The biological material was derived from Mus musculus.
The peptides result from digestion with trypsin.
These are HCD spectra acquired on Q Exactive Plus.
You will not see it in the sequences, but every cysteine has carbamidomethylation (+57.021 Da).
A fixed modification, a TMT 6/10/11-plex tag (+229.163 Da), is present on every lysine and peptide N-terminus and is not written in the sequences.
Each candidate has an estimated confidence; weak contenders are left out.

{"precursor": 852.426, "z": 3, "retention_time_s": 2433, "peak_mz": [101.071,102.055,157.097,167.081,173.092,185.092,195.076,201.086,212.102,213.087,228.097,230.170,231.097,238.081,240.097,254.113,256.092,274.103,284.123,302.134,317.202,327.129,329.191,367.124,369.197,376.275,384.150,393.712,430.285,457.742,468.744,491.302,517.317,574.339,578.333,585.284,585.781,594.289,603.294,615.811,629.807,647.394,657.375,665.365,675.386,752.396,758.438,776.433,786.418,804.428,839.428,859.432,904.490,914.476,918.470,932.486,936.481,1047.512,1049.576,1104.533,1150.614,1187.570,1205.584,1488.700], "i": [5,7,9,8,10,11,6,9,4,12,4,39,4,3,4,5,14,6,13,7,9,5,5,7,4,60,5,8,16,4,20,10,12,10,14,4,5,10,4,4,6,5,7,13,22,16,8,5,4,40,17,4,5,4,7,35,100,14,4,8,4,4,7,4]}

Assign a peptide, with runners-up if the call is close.
SISGTEQDGTAETLPSSSSDK [confident]

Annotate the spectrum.
101.07 [imm(Q)], 102.06 [imm(E)], 157.10 [internal PS-CO], 167.08 [internal PS-H2O], 173.09 [internal TA], 185.09 [internal PS], 201.09 [internal AE], 213.09 [internal TE-H2O], 230.17 [whole tag], 231.10 [internal TE], 256.09 [internal DGT-H2O], 274.10 [internal DGT], 284.12 [internal TAE-H2O], 302.13 [internal TAE], 317.20 [b1], 376.28 [y1], 430.29 [b2], 468.74 [y7²⁺], 491.30 [y2], 517.32 [b3], 574.34 [b4], 578.33 [y3], 647.39 [a5], 657.38 [b5-H2O], 665.37 [y4], 675.39 [b5], 752.40 [y5], 776.43 [a6], 786.42 [b6-H2O], 804.43 [b6], 839.43 [y6], 904.49 [a7], 914.48 [b7-H2O], 918.47 [y7-H2O], 932.49 [b7], 936.48 [y7], 1047.51 [b8], 1104.53 [b9], 1150.61 [y9], 1187.57 [b10-H2O], 1205.58 [b10], 1488.70 [b13-H2O]

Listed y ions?
y1, y2, y3, y4, y5, y6, y7 and y9.